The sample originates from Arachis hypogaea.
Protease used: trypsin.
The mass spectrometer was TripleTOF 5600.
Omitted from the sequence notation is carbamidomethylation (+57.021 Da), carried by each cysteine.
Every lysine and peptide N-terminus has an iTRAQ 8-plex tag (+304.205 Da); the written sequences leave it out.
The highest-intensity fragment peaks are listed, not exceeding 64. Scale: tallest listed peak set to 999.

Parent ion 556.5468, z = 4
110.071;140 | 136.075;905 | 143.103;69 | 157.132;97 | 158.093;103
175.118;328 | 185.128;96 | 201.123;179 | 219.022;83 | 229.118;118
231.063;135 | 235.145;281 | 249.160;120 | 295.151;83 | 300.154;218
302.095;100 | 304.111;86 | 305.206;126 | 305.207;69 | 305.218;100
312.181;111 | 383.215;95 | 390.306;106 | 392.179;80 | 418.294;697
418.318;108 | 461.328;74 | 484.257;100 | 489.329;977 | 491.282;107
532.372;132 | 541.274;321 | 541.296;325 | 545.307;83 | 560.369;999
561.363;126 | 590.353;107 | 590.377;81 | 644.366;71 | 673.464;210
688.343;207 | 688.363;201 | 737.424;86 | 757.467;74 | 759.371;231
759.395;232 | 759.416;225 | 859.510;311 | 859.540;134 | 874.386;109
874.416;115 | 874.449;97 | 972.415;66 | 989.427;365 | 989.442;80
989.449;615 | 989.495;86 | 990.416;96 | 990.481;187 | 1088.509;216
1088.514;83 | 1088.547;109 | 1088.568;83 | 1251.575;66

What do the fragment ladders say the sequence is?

Precursor: m/z 556.5468; charge: 4+; neutral mass: 2222.158 Da.

Reading from the C-terminal end, the y series starts at water plus a proton (19.018):
y1 175.118: +156.100 = R
y2 312.181: +137.063 = H
y3 383.215: +71.034 = A
y4 484.257: +101.042 = T
y5 541.274: +57.017 = G
y6 688.343: +147.069 = F
y7 759.395: +71.052 = A
y8 874.416: +115.021 = D
y9 989.442: +115.026 = a gap consistent with D
y10 1088.514: +99.072 = V
y11 1251.575: +163.061 = Y
Intact peptide (MH+) less the final y ion: 971.59 = a gap of unknown composition

b-ion series, N-terminus onward, starting at 1.007 (a proton):
b1 418.294: +417.287 = L/I with the terminal +304.21
b2 489.329: +71.035 = A
b3 560.369: +71.040 = A
b4 673.464: +113.095 = L/I
b6 859.510: +186.046 = a gap, perhaps A + D, or E + G

Between the cleavages of b 859.510 and y 1251.575, by the precursor mass: 113.09 = L/I

These singly charged ions give only part of the sequence: LAAL<186.046>LYV<115.026>DAFGTAHR. L is written for L/I.

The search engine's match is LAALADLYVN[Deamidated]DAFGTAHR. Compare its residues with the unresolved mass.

- AD: calculated 186.064, observed 186.046
- N[Deamidated]: calculated 115.027, observed 115.026
Its calculated mass is 2222.164 Da, and the precursor gives 2222.158.

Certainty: secure, 99%
Ions assigned: b3 = 560.37, b2 = 489.33, imm. Y = 136.08, b1 = 418.29, y1 = 175.12, y5 = 541.27, b6 = 859.51, y7 = 759.40, int LAD = 300.15, b4 = 673.46, y6 = 688.34, int DL-CO = 201.12, imm. H = 110.07, a3 = 532.37, int DL = 229.12, y8 = 874.42, y2 = 312.18, a1 = 390.31, y1-NH3 = 158.09, y4 = 484.26, int N[Deamidated]DA = 302.10, int AL-CO = 157.13, int AL = 185.13, y3 = 383.22, y2-NH3 = 295.15, y10 = 1088.51, int DLY = 392.18, y9 = 989.44, y9-NH3 = 972.42, y11 = 1251.58